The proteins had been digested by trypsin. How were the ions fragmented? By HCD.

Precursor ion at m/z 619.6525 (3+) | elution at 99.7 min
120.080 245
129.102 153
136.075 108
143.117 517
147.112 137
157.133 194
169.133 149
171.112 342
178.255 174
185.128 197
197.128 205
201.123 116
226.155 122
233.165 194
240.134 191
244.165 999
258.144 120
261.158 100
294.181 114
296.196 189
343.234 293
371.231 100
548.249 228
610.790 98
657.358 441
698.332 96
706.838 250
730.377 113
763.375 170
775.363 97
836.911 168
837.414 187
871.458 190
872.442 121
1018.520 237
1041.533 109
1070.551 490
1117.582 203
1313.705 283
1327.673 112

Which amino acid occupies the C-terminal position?
Lysine [K].

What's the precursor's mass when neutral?
From (m/z − 1.00728) × 3 we get 1855.936 Da.

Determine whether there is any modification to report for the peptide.
No modification to report.

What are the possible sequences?
LAFLENQDFKLDEFK (firm, 99%)

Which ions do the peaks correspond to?
y1 147.112
y2 294.181
y8 1041.533
y11++ 706.838
y12++ 763.375
y13++ 836.911
y14++ 872.442
b2 185.128
y1-H2O 129.102
y11-NH3++ 698.332
a2 157.133
immonium F 120.080
y13++ isotope 837.414

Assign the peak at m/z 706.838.
m/z 706.838 corresponds to y11++, i.e. the last 11 residues (ENQDFKLDEFK), charge 2+.

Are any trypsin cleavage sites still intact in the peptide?
Yes, 1: after K10.

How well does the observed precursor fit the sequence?
Expected m/z 619.6525; deviation 0.0 ppm.